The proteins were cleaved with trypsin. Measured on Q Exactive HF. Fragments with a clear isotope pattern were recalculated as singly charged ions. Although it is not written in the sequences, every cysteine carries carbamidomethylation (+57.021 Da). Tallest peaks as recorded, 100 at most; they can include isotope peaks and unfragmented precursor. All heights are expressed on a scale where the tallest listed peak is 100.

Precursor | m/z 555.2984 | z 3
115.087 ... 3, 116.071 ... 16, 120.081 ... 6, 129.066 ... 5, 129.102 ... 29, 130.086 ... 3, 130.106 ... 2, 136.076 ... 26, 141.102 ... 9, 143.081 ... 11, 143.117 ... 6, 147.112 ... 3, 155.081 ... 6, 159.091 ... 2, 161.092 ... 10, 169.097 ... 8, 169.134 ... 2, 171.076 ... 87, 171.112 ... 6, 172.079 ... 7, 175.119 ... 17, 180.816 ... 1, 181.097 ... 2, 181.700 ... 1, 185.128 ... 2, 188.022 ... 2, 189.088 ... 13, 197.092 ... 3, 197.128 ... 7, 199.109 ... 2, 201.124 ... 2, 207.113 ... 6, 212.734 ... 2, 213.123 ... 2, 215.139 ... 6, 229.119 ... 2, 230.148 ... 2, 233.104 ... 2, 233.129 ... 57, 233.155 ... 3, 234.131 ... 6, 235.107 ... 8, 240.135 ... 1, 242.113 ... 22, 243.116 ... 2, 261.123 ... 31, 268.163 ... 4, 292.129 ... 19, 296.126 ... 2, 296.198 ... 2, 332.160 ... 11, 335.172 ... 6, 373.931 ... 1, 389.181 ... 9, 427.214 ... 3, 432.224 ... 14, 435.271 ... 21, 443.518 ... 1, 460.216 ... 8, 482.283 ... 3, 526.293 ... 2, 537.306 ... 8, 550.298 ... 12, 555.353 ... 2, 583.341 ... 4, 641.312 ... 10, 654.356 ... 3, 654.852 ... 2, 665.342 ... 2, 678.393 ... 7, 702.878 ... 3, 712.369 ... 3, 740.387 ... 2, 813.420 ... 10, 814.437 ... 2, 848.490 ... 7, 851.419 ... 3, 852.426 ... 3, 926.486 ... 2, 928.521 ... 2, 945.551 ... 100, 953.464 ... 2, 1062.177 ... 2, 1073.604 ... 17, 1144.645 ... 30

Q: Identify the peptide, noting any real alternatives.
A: STAPYAGAPGLKDFLR (0.99)

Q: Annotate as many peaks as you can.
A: 120.081 immonium F, 129.066 int(AG), 136.076 immonium Y, 141.102 int(AP-CO), 143.117 int(GL-CO), 155.081 int(PG), 161.092 a2, 169.097 int(AP), 171.076 b2-H2O, 171.112 int(GL), 172.079 b2-H2O isotope, 175.119 y1, 189.088 b2, 207.113 int(YA-CO), 233.129 int(PY-CO), 234.131 int(PY-CO) isotope, 235.107 int(YA), 242.113 b3-H2O, 243.116 b3-H2O isotope, 261.123 int(PY), 268.163 int(PGL), 292.129 int(YAG), 332.160 int(APY), 389.181 int(PYAG), 435.271 y3, 460.216 int(PYAGA), 537.306 y10^2+, 550.298 y4, 654.356 y12^2+, 654.852 y12^2+ isotope, 678.393 y5, 702.878 y13^2+, 848.490 y7, 928.521 y8-NH3, 945.551 y8, 1073.604 y10, 1144.645 y11

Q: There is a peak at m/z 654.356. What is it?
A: That's y12^2+ at m/z 654.356, in other words the last 12 residues (YAGAPGLKDFLR), charge 2+.

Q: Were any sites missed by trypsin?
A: Uncut after K12; total 1.